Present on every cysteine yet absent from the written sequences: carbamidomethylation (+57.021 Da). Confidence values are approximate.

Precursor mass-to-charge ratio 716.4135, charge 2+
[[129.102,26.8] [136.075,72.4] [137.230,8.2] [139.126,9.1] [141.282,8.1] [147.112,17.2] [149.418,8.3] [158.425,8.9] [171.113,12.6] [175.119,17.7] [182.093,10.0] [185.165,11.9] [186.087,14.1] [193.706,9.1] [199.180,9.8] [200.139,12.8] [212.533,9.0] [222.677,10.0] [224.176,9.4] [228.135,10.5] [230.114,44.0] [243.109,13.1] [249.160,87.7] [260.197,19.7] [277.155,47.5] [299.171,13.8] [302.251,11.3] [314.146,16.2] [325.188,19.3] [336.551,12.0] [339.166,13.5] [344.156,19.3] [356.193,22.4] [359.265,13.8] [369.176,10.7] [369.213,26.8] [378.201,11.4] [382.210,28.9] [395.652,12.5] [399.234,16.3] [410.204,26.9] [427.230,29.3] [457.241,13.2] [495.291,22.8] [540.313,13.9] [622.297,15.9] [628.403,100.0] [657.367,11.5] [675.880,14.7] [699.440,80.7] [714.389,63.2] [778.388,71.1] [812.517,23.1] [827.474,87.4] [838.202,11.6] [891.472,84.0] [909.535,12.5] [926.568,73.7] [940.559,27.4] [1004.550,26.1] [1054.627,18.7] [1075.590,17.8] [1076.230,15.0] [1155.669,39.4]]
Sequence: YITQNLAPTAVIK
How sure: 99%
Mass error: -0.6 ppm; Share of listed intensity explained: 46%; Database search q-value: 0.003; Protein: Carbohydrate binding module family 6 protein (Fjoh_3324, A5FEN6); Residues: 33-45; Peptide ends: one end was not made by the enzyme
Identified fragments: 628.40: y6 | 249.16: a2 | 699.44: y7 | 926.57: y9 | 136.08: imm(Y) | 277.16: b2 | 1155.67: y11 | 427.23: QNLA internal | 129.10: y1-H2O | 369.21: PTAV internal | 812.52: y8 | 356.19: QNL internal | 260.20: y2 | 344.16: TQN internal | 1054.63: y10 | 147.11: y1 | 299.17: NLA internal | 359.27: y3 | 457.24: ITQN internal | 909.54: y9-NH3 | 378.20: b3

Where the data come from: The sample was taken from Flavobacterium johnsoniae UW101. Conditions of this sample: strain: UW101; extract: SDS-PAGE gel bands, trypsin digest. Enzyme used for proteolysis: trypsin. Acquired on Orbitrap Fusion Lumos.